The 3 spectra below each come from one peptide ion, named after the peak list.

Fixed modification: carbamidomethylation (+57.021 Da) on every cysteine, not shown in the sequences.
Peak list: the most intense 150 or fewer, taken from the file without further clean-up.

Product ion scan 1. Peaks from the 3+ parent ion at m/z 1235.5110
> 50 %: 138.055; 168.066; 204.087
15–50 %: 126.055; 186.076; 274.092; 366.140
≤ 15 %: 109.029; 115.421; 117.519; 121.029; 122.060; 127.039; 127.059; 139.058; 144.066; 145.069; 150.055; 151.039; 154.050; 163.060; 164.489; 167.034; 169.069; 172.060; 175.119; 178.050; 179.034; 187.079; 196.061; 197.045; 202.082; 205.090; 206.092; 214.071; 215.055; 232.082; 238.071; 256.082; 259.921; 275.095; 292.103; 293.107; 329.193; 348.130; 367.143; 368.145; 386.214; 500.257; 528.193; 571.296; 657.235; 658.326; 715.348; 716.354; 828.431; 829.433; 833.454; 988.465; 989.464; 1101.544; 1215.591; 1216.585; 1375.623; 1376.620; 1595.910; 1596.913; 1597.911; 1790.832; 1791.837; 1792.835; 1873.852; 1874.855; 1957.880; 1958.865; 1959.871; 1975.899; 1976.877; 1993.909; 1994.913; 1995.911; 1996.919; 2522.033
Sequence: NSTLCNLCIGSANGPGR with an N-glycan of composition HexNAc4Hex5NeuAc1 (+1913.677 Da); the site is not settled
Confidence: high, 90%
Assigned peaks: 138.055 HexNAc fragment | 139.058 HexNAc fragment 13C | 144.066 HexNAc fragment | 145.069 HexNAc fragment 13C | 168.066 HexNAc-2H2O | 169.069 HexNAc-2H2O 13C | 186.076 HexNAc-H2O | 187.079 HexNAc-H2O 13C | 204.087 HexNAc | 205.090 HexNAc 13C | 206.092 HexNAc 13C2 | 274.092 NeuAc-H2O | 275.095 NeuAc-H2O 13C | 292.103 NeuAc | 293.107 NeuAc 13C | 329.193 y3 | 366.140 HexHexNAc | 367.143 HexHexNAc 13C | 368.145 HexHexNAc 13C2 | 386.214 y4 | 500.257 y5 | 528.193 Hex2HexNAc | 715.348 y8 | 716.354 y8 13C | 828.431 y9 | 829.433 y9 13C | 988.465 y10 | 989.464 y10 13C | 1215.591 y12 | 1216.585 y12 13C | 1375.623 y13 | 1376.620 y13 13C | 1790.832 Y0 | 1791.837 Y0 13C | 1792.835 Y0 13C2 | 1993.909 Y1 | 1994.913 Y1 13C | 1995.911 Y1 13C2 | 1996.919 Y1 13C3

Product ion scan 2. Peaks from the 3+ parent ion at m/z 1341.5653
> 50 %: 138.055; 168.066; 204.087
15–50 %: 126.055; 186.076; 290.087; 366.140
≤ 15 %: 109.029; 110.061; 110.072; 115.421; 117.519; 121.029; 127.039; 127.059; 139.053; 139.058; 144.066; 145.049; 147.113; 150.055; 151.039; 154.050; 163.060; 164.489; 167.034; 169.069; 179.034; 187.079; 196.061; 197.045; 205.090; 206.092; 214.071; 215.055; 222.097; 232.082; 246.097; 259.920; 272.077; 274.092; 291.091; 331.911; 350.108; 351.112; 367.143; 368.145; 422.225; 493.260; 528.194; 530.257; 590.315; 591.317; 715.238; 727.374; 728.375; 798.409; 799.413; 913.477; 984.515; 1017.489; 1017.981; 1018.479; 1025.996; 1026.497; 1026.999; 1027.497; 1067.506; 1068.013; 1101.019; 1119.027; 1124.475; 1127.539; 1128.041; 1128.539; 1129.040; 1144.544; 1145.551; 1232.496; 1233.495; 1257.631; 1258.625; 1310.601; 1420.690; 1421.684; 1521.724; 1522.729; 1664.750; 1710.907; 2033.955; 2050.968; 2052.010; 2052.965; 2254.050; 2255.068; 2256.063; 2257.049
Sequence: SSLNQTYICSVAHPASSTK plus an N-glycan near 1972 Da; its composition is open
Confidence: high, 90%
Assigned peaks: 138.055 HexNAc fragment | 139.058 HexNAc fragment 13C | 144.066 HexNAc fragment | 168.066 HexNAc-2H2O | 169.069 HexNAc-2H2O 13C | 186.076 HexNAc-H2O | 187.079 HexNAc-H2O 13C | 204.087 HexNAc | 205.090 HexNAc 13C | 206.092 HexNAc 13C2 | 366.140 HexHexNAc | 367.143 HexHexNAc 13C | 368.145 HexHexNAc 13C2 | 528.194 Hex2HexNAc | 530.257 b5 | 590.315 y6 | 591.317 y6 13C | 727.374 y7 | 728.375 y7 13C | 798.409 y8 | 799.413 y8 13C | 984.515 y10 | 1025.996 Y0^2 | 1026.497 Y0^2 13C | 1026.999 Y0^2 13C2 | 1027.497 Y0^2 13C3 | 1127.539 Y1^2 | 1128.041 Y1^2 13C | 1128.539 Y1^2 13C2 | 1129.040 Y1^2 13C3 | 1144.544 y11 | 1145.551 y11 13C | 1257.631 y12 | 1258.625 y12 13C | 1420.690 y13 | 1421.684 y13 13C | 2254.050 Y1 | 2255.068 Y1 13C | 2256.063 Y1 13C2 | 2257.049 Y1 13C3

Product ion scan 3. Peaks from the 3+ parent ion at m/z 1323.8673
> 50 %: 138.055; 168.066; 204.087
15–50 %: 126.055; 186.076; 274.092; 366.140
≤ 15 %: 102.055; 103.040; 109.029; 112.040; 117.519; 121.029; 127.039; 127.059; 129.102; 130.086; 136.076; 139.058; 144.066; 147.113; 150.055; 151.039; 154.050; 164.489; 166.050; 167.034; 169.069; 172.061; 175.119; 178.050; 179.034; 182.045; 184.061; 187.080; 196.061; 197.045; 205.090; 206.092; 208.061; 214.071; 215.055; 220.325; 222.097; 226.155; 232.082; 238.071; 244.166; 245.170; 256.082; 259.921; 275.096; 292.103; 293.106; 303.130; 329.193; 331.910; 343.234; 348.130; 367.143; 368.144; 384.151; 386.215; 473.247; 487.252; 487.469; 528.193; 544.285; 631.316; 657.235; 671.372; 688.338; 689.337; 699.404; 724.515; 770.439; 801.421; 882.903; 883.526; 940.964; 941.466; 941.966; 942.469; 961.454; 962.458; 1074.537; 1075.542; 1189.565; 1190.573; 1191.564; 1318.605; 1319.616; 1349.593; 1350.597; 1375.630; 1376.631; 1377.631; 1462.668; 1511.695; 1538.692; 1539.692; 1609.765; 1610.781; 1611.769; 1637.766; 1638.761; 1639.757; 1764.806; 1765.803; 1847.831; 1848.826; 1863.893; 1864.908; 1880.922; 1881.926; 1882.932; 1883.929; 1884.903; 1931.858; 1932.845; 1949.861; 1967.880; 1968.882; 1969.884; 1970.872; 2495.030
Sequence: N[Glycan:HexNAc4Hex5NeuAc2]STLCDLCIGSASGPGR
Confidence: high, 90%
Order not shown by the fragments: N1-L4, G10-A12, G14-R17
Assigned peaks: 138.055 HexNAc fragment | 139.058 HexNAc fragment 13C | 144.066 HexNAc fragment | 168.066 HexNAc-2H2O | 169.069 HexNAc-2H2O 13C | 186.076 HexNAc-H2O | 187.080 HexNAc-H2O 13C | 204.087 HexNAc | 205.090 HexNAc 13C | 206.092 HexNAc 13C2 | 274.092 NeuAc-H2O | 275.096 NeuAc-H2O 13C | 292.103 NeuAc | 293.106 NeuAc 13C | 303.130 int(GSAS) | 366.140 HexHexNAc | 367.143 HexHexNAc 13C | 368.144 HexHexNAc 13C2 | 386.215 y4 | 473.247 y5 | 528.193 Hex2HexNAc | 657.235 HexHexNAcNeuAc | 688.338 y8 | 689.337 y8 13C | 801.421 y9 | 961.454 y10 | 962.458 y10 13C | 1074.537 y11 | 1075.542 y11 13C | 1189.565 y12 | 1190.573 y12 13C | 1349.593 y13 | 1350.597 y13 13C | 1764.806 Y0 | 1765.803 Y0 13C | 1967.880 Y1 | 1968.882 Y1 13C | 1969.884 Y1 13C2 | 1970.872 Y1 13C3

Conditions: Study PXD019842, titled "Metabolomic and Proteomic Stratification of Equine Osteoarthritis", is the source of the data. Sample from Equus caballus. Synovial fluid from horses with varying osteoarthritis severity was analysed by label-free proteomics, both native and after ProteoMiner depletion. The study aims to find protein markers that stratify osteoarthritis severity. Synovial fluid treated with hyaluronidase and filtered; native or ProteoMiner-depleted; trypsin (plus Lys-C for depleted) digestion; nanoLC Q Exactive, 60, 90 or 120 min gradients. Digestion of the proteins employed trypsin. MS instrument: Q Exactive.